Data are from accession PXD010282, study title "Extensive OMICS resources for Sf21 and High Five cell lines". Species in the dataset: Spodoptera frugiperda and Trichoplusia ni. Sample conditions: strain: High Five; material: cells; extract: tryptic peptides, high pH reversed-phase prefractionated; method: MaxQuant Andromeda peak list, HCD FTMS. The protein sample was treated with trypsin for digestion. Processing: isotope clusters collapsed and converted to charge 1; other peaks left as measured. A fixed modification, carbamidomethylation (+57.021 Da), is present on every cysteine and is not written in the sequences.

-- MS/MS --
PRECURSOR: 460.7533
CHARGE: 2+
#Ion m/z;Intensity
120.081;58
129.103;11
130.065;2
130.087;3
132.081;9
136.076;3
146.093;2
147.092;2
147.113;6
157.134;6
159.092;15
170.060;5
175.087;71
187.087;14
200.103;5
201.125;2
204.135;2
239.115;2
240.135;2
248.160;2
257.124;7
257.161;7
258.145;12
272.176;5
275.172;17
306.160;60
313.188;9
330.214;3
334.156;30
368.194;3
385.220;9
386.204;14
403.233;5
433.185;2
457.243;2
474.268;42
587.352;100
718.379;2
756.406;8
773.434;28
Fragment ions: y(1) at 147.113; y(2) at 275.172; y(3) at 403.233; y(4) at 474.268; y(5) at 587.352; y(6) at 773.434; b(2) at 334.156; y(1)-H2O at 129.103; y(1)-NH3 at 130.087; y(2)-H2O at 257.161; y(2)-NH3 at 258.145; y(3)-H2O at 385.220; y(3)-NH3 at 386.204; y(4)-NH3 at 457.243; y(6)-NH3 at 756.406; a(2) at 306.160; internal AQ at 200.103; internal QQ at 257.124; internal LAQ at 313.188; imm(F) at 120.081; imm(W) at 159.092
Suggested sequence: FWLAQQK
Assignment confidence: 99%
Mods: none
Error: +0.5 ppm
Share of listed intensity explained: 76%
Cleavages seen: 6 of 6
From protein: WD repeat-containing protein 75 (LOC113498556, A0A7E5W192)
Protein's organism: Trichoplusia ni
Neutral mass: 919.492 Da